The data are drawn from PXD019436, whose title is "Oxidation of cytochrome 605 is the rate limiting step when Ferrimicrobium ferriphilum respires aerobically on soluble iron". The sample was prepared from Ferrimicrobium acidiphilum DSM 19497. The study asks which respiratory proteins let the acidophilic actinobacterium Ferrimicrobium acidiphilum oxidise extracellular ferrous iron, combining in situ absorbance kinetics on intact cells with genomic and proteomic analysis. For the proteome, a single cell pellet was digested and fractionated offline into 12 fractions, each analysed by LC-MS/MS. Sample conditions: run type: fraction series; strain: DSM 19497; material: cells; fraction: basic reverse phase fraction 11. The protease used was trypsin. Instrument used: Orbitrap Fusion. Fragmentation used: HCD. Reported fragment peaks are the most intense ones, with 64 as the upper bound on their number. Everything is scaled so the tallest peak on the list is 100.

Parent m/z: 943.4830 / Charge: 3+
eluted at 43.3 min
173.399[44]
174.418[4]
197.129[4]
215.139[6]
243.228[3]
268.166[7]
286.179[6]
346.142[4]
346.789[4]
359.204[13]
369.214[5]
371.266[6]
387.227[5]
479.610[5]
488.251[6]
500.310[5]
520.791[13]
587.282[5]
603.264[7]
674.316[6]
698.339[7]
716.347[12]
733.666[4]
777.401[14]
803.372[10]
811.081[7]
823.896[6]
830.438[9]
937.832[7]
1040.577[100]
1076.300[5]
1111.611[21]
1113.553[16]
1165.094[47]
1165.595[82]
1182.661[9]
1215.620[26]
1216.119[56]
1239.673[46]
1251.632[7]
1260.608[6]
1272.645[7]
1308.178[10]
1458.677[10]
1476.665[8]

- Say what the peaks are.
    215.139 a2+
  359.204 y3+
  488.251 y4+
  520.791 y9++
  587.282 PNVFE internal
  603.264 b6+
  674.316 PNVFES internal
  698.339 b7-H2O+
  716.347 b7+
  803.372 b8+
  830.438 y7+
  1040.577 y9+
  1111.611 y10+
  1113.553 b11+
  1182.661 y11+
  1239.673 y12+
  1260.608 b12+
  1458.677 b14-H2O+

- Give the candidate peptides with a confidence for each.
  EISSGEISPNVFESIGAAPITQLEPSR [very strong]